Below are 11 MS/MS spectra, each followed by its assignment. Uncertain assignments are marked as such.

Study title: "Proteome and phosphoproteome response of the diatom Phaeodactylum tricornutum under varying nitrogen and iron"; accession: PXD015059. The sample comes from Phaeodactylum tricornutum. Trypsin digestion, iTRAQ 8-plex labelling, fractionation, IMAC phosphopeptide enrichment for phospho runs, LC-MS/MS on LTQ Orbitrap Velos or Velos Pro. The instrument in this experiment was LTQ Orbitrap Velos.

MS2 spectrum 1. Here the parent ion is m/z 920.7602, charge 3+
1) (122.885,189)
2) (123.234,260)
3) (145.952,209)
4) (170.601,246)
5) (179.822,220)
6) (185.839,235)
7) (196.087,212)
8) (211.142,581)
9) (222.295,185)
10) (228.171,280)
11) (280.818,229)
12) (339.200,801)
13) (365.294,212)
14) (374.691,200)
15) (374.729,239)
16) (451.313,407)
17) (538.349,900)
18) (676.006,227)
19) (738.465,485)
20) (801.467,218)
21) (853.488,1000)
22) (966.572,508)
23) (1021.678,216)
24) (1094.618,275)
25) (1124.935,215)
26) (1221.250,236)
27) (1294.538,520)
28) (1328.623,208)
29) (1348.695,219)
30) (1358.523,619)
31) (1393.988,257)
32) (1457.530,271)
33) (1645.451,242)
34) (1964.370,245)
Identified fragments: -
Candidate: unknown

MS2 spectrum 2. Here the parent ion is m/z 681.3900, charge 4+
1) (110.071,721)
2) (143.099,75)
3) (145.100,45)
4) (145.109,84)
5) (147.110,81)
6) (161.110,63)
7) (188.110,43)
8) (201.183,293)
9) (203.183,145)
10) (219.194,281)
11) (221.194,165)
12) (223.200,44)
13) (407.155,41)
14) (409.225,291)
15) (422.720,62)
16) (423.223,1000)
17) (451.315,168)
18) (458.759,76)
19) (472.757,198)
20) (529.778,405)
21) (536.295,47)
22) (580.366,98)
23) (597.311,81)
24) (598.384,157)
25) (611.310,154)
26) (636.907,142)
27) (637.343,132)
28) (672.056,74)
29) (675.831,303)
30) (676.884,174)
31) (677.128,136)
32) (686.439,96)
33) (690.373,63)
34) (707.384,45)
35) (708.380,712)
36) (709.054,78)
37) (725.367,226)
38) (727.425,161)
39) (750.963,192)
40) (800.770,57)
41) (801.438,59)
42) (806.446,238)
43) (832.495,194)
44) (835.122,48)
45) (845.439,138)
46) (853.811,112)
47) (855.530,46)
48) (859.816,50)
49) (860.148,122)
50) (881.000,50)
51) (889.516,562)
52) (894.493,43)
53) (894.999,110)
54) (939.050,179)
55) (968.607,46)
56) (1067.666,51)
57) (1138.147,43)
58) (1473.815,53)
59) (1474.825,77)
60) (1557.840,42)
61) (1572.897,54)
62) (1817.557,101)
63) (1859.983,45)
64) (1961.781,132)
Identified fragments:
ion	m/z
y1 +K(+304.21)	451.315
y2 +F	598.384
y3 +E	727.425
y4++ +K(+304.21)	580.366
y5++ +I	636.907
y6++ +V	686.439
y7++ +E	750.963
y8++ +Y	832.495
y9++ +N	889.516
y10++ +V	939.050
y11+++ +H	672.056
b3 +(+304.21)-SSG	536.295
b4 +T	637.343
b5 +A	708.380
b6 +H	845.439
b6++	423.223
b7++ +V	472.757
b8++ +N	529.778
b9++ +Y	611.310
b10++ +E	675.831
b11++ +V	725.367
y9-NH3++	881.000
b5-H2O	690.373
prec-NH3++++	676.884
internal NYE	407.155
immonium H	110.071
prec-NH3++++ isotope	677.128
Candidate: (+304.21)-SSGTAHVNYEVIK(+304.21)EFK(+304.21) picked at isotope +1, 99%
Backbone bonds with an ion: 13 of 15; Order not fixed by the main ion series: S1-G3

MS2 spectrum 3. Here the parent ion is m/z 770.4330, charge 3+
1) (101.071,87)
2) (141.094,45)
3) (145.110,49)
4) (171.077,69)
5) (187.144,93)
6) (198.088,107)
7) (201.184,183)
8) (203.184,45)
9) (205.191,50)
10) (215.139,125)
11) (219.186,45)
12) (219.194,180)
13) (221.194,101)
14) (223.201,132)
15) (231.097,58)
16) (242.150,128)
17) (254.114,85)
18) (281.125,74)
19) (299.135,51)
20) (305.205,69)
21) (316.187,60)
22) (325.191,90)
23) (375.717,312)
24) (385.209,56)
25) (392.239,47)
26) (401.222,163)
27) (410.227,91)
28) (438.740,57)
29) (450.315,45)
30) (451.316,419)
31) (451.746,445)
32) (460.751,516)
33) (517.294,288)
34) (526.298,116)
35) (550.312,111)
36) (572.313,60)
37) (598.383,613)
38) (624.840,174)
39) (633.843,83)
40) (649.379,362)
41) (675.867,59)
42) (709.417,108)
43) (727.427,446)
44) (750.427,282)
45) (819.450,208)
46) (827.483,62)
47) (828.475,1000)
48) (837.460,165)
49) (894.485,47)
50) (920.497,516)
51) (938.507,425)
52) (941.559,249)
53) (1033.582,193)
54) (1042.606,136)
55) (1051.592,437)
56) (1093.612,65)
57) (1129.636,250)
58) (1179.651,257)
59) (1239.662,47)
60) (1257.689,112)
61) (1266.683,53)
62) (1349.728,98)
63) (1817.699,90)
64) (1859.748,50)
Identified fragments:
ion	m/z
y1 +K(+304.21)	451.316
y2 +F	598.383
y3 +E	727.427
y4 +T	828.475
y5 +L	941.559
y6 +T	1042.606
y7 +S	1129.636
y8 +Q	1257.689
b1 +(+304.21)-S	392.239
b3 +GT	550.312
b4 +V	649.379
b5 +T	750.427
b6 +S	837.460
b7 +T	938.507
b8 +L	1051.592
b9 +Q	1179.651
b10 +S	1266.683
y3-H2O	709.417
b6-H2O	819.450
b7-H2O	920.497
b8-H2O	1033.582
b11-H2O	1349.728
internal TL-CO	187.144
internal TL	215.139
internal TE	231.097
internal LQ	242.150
internal TLT	316.187
immonium Q	101.071
Candidate: (+304.21)-SGTVTSTLQSTLTEFK(+304.21) picked at isotope +1, 99%
Backbone bonds with an ion: 14 of 15; Order not fixed by the main ion series: G2-T3

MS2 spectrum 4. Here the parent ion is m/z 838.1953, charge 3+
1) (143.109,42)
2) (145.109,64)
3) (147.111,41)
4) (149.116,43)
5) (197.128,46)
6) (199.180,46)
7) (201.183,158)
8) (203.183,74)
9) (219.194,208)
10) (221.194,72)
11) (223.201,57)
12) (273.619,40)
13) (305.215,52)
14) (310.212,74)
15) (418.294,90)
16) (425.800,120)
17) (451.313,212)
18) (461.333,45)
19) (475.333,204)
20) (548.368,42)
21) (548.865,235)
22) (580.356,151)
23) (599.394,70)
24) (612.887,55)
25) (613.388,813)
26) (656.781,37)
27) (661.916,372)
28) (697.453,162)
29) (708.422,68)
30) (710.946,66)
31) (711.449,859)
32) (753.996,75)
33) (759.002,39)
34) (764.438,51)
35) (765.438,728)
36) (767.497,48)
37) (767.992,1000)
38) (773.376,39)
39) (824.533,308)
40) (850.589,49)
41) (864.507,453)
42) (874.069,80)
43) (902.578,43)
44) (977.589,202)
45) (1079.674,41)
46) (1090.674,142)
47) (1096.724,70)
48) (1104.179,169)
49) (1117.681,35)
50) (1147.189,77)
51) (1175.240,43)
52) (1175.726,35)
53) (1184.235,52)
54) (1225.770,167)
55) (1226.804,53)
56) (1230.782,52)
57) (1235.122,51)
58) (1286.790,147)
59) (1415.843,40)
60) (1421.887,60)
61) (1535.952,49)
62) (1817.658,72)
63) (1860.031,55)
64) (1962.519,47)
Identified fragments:
ion	m/z
y1 +K(+304.21)	451.313
y2 +E	580.356
y3 +Q	708.422
y4 +G	765.438
y5 +V	864.507
y6 +I	977.589
y7 +L	1090.674
y9 +PV	1286.790
y10 +E	1415.843
b1 +(+304.21)-L	418.294
b2 +K(+304.21)	850.589
b2++	425.800
b3++ +V	475.333
b4 +F	1096.724
b4++	548.865
b5 +E	1225.770
b5++	613.388
b6++ +P	661.916
b7 +V	1421.887
b7++	711.449
b8++ +L	767.992
b9++ +I	824.533
b10++ +V	874.069
b11++ +G	902.578
internal PV	197.128
internal PVL	310.212
intact tag	305.215
Candidate: (+304.21)-LK(+304.21)VFEPVLIVGQEK(+304.21) picked at isotope +1, 99%
Backbone bonds with an ion: 13 of 13; Order not fixed by the main ion series: none

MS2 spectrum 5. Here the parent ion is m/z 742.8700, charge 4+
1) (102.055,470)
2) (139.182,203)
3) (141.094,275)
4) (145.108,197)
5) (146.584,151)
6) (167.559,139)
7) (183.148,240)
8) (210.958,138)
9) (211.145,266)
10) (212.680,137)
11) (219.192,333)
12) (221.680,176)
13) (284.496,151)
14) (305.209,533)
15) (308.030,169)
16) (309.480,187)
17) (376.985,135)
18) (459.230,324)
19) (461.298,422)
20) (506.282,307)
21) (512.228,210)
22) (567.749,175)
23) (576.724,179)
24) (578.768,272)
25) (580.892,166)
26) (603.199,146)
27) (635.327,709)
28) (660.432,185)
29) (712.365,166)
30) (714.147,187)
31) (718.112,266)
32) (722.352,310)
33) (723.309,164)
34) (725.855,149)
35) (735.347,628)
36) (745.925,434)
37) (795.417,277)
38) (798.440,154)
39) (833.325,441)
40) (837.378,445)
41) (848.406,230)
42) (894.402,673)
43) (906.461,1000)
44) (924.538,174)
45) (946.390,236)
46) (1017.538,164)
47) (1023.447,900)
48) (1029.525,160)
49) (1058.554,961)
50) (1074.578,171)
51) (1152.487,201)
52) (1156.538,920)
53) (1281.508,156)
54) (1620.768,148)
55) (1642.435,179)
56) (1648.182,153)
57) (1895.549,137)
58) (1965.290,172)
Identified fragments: -
Candidate: no confident match

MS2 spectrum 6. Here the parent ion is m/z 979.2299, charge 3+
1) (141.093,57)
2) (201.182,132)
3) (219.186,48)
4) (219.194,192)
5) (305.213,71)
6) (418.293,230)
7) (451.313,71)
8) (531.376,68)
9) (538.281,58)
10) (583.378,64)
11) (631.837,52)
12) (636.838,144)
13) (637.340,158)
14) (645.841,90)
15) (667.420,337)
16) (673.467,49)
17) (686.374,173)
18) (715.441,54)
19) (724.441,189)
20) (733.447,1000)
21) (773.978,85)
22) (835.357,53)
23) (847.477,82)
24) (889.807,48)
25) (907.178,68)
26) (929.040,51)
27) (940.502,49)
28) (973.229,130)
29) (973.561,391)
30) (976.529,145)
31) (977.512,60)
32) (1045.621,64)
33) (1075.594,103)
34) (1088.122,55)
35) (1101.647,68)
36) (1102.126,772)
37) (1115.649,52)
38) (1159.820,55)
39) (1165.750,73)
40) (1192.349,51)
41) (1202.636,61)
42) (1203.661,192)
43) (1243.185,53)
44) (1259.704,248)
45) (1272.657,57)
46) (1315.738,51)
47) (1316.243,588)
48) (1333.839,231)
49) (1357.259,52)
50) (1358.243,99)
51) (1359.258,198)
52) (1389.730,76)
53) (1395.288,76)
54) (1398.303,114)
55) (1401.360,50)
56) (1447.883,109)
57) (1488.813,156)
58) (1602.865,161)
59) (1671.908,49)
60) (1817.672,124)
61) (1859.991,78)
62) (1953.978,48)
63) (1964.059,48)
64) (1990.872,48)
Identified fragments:
ion	m/z
y1 +K(+304.21)	451.313
y4 +PGQ	733.447
y5 +K(+304.21)	1165.750
y5++	583.378
y7 +PA	1333.839
y7++	667.420
y8 +N	1447.883
y8++	724.441
y9++ +V	773.978
y18++	1259.704
b1 +(+304.21)-I	418.293
b2 +I	531.376
b5 +NSD	847.477
b6 +E	976.529
b7 +V	1075.594
b8 +Q	1203.661
b10 +SV	1389.730
b11 +V	1488.813
b12 +N	1602.865
b15++ +PAK(+304.21)	1102.126
b18++ +PGQ	1243.185
y4-H2O	715.441
b9-H2O	1272.657
prec-H2O+++	973.229
prec-NH3+++	973.561
intact tag	305.213
Candidate: (+304.21)-IINSDEVQSVVNPAK(+304.21)PGQK(+304.21), 99%
Precursor error: -7.8 ppm; Backbone bonds with an ion: 12 of 18; Order not fixed by the main ion series: N3-D5, S9-V10, P13-A14, P16-Q18

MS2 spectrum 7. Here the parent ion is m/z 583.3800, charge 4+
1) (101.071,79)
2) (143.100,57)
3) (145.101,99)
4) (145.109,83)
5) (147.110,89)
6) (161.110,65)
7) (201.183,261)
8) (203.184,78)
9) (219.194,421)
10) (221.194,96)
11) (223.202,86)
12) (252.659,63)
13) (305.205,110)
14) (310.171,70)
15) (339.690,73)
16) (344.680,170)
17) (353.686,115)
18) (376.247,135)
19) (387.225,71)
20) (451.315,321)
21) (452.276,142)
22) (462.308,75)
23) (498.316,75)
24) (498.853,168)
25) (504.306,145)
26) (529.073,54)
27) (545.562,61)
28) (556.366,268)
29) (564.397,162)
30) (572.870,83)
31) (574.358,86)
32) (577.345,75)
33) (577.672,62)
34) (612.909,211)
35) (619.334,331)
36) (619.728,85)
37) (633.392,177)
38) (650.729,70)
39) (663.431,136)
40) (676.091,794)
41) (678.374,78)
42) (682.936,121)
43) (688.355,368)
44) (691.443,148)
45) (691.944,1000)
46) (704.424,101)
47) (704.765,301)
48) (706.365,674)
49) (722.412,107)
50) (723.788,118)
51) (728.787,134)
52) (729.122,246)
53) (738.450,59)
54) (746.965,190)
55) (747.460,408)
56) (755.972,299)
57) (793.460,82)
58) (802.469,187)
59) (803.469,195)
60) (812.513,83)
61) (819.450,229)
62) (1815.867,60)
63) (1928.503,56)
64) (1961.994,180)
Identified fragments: -
Candidate: no reliable match

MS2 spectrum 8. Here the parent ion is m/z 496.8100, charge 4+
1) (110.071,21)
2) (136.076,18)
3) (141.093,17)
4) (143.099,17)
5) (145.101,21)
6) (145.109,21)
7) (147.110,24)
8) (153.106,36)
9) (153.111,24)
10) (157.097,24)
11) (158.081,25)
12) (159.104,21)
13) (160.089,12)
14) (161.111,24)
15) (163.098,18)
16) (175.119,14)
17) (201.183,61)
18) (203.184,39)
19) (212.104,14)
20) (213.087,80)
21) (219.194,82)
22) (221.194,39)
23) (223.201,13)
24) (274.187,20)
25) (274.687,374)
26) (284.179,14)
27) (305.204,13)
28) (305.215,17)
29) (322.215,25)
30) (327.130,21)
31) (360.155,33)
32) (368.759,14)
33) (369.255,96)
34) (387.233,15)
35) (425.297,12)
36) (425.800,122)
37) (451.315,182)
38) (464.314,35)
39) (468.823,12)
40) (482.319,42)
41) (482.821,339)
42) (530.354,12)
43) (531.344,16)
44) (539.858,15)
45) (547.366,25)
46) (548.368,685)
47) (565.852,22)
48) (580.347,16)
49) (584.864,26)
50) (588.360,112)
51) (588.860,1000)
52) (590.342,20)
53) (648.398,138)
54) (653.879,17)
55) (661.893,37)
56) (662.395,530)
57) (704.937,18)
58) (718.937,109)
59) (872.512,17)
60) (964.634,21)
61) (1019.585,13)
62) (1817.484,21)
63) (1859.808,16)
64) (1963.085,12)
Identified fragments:
ion	m/z
y1 +K(+304.21)	451.315
y2 +P	548.368
y2++	274.687
b1++ +(+304.21)-K(+304.21)	369.255
b2++ +I	425.800
b3 +N	964.634
b3++	482.821
b4++ +P	531.344
b5++ +D	588.860
b6++ +F	662.395
b7++ +L	718.937
y2-H2O	530.354
b5-NH3++	580.347
b6-NH3++	653.879
internal NP	212.104
internal PD	213.087
internal NPD	327.130
internal PDF	360.155
intact tag	305.215
Candidate: (+304.21)-K(+304.21)INPDFLPK(+304.21), 99%
Precursor error: -8.9 ppm; Backbone bonds with an ion: 8 of 8; Order not fixed by the main ion series: none

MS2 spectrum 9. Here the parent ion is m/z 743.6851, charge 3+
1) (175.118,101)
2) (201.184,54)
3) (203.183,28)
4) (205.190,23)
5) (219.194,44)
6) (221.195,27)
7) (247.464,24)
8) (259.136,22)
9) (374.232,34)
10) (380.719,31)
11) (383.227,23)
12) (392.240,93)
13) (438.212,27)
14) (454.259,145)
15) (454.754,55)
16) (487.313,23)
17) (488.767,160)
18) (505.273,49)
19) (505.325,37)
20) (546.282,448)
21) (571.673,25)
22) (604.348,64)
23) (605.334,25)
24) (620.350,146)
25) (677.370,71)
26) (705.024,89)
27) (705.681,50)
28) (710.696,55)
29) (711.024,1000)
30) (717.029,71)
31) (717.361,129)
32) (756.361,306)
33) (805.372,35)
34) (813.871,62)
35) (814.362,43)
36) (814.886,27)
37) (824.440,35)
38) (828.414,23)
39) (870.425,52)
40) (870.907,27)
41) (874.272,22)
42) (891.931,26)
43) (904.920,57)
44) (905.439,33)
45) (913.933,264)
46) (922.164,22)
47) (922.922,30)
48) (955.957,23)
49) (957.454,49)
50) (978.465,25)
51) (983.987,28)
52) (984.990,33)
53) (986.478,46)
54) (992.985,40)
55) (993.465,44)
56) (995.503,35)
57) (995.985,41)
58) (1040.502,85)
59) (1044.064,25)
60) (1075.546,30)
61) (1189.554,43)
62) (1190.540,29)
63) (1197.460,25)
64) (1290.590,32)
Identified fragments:
ion	m/z
y1 +R	175.118
y4 +TQT	505.273
y5 +V	604.348
y6++ +R	380.719
y7++ +F	454.259
y9 +DS(+79.97)	1189.554
y13++	805.372
b1 +(+304.21)-S	392.240
b2 +I	505.325
b3 +D	620.350
b4 +G	677.370
b5 +F	824.440
b7 +TD	1040.502
y2-NH3	259.136
y8-H3PO4++	488.767
y9-H3PO4++	546.282
y13-H3PO4++	756.361
y14-H3PO4++	813.871
y15-H3PO4++	870.425
b2-H2O	487.313
b13-NH3++	904.920
prec-H3PO4+++	711.024
y7++ isotope	454.754
y14-H3PO4++ isotope	814.362
y9 isotope	1190.540
Candidate: (+304.21)-SIDGFTDDS(+79.97)FRVTQTR, 99%
Precursor error: -3.7 ppm; Backbone bonds with an ion: 11 of 15; Order not fixed by the main ion series: T6-D7, D8-S9, T13-T15

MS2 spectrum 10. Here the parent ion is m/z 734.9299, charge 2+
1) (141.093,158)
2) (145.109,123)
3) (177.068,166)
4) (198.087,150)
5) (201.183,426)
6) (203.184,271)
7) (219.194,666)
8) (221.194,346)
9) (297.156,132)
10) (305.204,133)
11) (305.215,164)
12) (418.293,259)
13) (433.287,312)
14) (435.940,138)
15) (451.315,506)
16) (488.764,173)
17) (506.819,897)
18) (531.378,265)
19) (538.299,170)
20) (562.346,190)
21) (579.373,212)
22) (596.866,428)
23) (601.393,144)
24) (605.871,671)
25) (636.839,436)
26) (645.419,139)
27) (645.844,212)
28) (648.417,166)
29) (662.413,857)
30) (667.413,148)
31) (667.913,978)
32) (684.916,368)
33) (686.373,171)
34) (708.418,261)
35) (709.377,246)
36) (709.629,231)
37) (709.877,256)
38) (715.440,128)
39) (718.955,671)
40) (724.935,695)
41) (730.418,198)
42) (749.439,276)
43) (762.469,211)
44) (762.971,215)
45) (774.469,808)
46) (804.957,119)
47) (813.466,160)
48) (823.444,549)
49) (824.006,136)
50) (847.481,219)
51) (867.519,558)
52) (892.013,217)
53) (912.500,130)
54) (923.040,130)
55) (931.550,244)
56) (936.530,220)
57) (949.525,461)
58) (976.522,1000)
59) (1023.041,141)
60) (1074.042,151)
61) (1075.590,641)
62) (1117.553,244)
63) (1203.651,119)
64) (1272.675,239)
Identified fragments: -
Candidate: unassigned

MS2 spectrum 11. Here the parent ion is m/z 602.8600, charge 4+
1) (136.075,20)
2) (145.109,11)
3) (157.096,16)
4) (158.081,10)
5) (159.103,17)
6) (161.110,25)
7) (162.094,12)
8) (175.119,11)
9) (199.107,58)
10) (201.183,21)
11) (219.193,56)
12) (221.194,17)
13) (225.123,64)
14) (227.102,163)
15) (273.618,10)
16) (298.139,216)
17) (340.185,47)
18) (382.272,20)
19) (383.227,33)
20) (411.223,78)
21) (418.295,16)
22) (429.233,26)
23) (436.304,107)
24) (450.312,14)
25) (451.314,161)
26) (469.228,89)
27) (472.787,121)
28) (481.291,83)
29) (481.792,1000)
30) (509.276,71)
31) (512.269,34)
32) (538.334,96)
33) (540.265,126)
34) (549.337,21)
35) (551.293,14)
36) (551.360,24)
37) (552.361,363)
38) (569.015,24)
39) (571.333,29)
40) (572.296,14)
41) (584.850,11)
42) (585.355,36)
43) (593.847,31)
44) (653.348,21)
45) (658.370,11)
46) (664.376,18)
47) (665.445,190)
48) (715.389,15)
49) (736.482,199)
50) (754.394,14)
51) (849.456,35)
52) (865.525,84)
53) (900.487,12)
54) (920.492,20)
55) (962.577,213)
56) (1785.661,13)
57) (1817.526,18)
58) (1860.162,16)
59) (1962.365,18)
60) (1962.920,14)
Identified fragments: -
Candidate: unidentified